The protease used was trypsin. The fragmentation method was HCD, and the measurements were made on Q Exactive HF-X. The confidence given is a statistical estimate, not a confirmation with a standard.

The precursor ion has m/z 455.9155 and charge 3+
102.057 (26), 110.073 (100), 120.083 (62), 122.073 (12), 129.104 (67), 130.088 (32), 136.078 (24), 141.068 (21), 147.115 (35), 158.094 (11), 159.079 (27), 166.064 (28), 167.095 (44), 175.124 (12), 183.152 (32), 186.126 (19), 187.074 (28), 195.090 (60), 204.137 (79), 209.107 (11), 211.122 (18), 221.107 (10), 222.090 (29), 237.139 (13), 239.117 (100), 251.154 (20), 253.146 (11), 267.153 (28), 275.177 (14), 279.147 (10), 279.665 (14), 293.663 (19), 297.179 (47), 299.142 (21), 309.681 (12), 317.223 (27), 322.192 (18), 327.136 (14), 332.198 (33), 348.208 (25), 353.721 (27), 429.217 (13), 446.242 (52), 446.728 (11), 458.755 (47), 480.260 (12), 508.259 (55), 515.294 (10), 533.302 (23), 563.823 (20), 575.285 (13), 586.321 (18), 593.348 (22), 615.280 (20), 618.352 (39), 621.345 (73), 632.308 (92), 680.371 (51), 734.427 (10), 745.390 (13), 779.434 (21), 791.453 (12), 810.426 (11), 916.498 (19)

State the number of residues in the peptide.
It contains 14 residues.

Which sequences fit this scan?
GEIHALLGENGAGK 99%

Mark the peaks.
- 102.057: immonium E
- 110.073: immonium H
- 129.104: y1-18
- 130.088: y1-17
- 147.115: y1
- 159.079: a2
- 186.126: y2-18
- 187.074: b2
- 204.137: y2
- 275.177: y3
- 322.192: internal IHA
- 332.198: y4
- 429.217: y5-17
- 446.242: y5
- 480.260: a5
- 508.259: b5
- 575.285: y6
- 593.348: a6
- 615.280: y7-17
- 621.345: b6
- 632.308: y7
- 734.427: b7
- 745.390: y8
- 791.453: b8

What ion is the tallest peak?
You are looking at immonium H at m/z 110.073, which corresponds to the immonium ion of histidine.